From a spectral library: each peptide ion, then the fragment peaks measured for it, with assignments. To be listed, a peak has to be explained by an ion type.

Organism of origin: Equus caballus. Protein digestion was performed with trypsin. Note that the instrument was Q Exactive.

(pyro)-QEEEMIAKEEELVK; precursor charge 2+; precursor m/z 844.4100
(102.056,6392) imm(E)
(129.103,6348) y1-H2O
(130.087,4004) y1-NH3
(147.113,7080) y1
(200.139,1373) internal AK
(213.087,958) a2
(241.082,7329) b2
(246.181,2656) y2
(259.093,7549) internal EE
(370.125,5562) b3
(388.134,1102) internal EEE
(471.173,1254) a4
(481.157,1670) b4-H2O
(488.308,1106) y4
(499.168,10000) b4
(617.350,1226) y5
(630.207,2695) b5
(743.291,1245) b6
(746.391,1471) y6
(874.488,1469) y7
(945.528,3462) y8
(1058.604,1628) y9
(1329.547,1047) b11
Estimated confidence: confident, 99%